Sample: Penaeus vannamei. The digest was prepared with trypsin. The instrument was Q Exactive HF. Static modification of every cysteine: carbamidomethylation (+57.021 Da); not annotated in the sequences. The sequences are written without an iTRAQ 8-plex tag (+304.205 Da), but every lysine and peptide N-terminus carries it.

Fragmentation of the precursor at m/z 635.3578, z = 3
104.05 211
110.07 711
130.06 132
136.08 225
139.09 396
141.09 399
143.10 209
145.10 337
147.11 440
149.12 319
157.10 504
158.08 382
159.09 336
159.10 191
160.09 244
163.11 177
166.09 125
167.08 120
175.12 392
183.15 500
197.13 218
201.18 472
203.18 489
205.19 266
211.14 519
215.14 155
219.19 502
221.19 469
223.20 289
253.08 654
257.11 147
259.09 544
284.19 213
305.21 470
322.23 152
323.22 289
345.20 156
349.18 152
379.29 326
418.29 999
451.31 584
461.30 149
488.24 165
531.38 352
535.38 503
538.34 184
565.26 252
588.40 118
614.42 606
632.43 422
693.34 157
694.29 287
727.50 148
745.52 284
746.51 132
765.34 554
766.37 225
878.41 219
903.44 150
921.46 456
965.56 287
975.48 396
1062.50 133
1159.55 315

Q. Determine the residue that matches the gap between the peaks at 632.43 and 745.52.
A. The gap comes to 113.09. The residue that fits is leucine or isoleucine (L/I), residue mass 113.08.

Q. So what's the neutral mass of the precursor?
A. The calculation (m/z − 1.00728) × 3 returns 1903.052 Da.

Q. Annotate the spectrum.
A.
mz,ion
175.12,y_1
349.18,y_3
565.26,y_5
694.29,y_6
765.34,y_7
878.41,y_8
975.48,y_9
488.24,y_9^2
1062.50,y_10
1159.55,y_11
418.29,b_1
531.38,b_2
632.43,b_3
745.52,b_4
614.42,b_3-H2O
727.50,b_4-H2O

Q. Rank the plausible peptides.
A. LITLPSPLAESESSR
Assignment confidence: 99%

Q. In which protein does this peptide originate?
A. UBA domain-containing protein (C7M84_018994, A0A3R7MJ73), residues 252 to 266.